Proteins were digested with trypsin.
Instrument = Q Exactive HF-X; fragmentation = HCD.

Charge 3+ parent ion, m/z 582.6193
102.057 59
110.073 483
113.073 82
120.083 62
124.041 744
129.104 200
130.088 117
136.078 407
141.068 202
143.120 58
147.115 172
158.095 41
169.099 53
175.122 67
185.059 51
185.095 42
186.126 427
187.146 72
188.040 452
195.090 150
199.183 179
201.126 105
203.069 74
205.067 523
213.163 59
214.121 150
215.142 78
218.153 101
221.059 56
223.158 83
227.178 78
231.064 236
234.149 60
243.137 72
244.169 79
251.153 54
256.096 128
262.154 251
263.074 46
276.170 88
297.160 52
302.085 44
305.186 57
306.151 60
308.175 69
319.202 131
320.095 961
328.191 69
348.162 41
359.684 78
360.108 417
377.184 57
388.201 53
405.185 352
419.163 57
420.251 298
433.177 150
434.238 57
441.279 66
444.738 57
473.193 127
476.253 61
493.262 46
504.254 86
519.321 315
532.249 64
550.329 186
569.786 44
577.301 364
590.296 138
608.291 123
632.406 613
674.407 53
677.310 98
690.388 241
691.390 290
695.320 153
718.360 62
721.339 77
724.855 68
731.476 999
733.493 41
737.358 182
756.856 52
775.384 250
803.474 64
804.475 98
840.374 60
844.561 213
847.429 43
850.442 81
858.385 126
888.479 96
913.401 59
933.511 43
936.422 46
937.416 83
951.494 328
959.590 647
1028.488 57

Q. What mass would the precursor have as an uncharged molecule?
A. 1744.836 Da [(m/z − 1.00728) × 3].

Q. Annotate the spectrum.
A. 147.115 [y1 +K], 234.149 [y2 +S], 305.186 [y3 +A], 718.360 [y6 +HFE], 359.684 [y6++], 775.384 [y7 +G], 444.738 [y8++ +L], 569.786 [y10++ +SY], 195.090 [b2 +HG], 308.175 [b3 +I], 493.262 [b5 +NA], 608.291 [b6 +D], 695.320 [b7 +S], 348.162 [b7++], 858.385 [b8 +Y], 1028.488 [b10 +LG], 721.339 [b13++ +HFE], 756.856 [b14++ +A], 129.104 [y1-H2O], 130.088 [y1-NH3], 677.310 [b7-H2O], 840.374 [b8-H2O], 102.057 [immonium E], 110.073 [immonium H], 120.083 [immonium F], 136.078 [immonium Y]

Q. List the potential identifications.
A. HGINADSYLGHFEASK (very strong, 99%)
Further peaks fit a co-eluting peptide: GM[Oxidation]DIVIVTTAK [z=2] - 205.067 [b2], 218.153 [y2], 319.202 [y3], 320.095 [b3], 420.251 [y4], 519.321 [y5], 532.249 [b5], 632.406 [y6], 731.476 [y7], 844.561 [y8], 959.590 [y9]